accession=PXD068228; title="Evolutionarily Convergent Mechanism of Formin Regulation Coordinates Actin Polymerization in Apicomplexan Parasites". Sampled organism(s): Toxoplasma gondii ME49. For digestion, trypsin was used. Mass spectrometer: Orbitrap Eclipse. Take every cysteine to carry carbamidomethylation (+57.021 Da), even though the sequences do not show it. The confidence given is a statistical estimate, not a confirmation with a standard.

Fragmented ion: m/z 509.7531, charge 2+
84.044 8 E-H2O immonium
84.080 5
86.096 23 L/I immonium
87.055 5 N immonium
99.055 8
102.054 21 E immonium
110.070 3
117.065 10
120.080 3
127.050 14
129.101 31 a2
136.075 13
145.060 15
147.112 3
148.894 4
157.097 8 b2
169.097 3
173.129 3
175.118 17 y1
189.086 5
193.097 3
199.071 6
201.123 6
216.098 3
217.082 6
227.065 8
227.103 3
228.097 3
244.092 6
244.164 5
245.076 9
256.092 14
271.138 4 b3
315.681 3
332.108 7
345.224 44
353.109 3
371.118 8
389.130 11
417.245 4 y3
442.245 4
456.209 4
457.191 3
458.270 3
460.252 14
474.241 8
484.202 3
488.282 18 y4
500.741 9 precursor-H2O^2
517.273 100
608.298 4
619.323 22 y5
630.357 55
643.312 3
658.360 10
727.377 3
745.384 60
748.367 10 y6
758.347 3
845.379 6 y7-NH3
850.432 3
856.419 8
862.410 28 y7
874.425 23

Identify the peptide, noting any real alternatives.
GVNEMAIER
Confidence: very high
Other contenders: -

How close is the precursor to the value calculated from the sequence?
Calculated m/z 509.7529 implies an error of +0.3 ppm.

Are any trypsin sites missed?
None.

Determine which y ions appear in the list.
y1, y3, y4, y5, y6 and y7.

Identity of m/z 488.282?
Peak at m/z 488.282, assigned y4: the last 4 residues (AIER), charge 1+.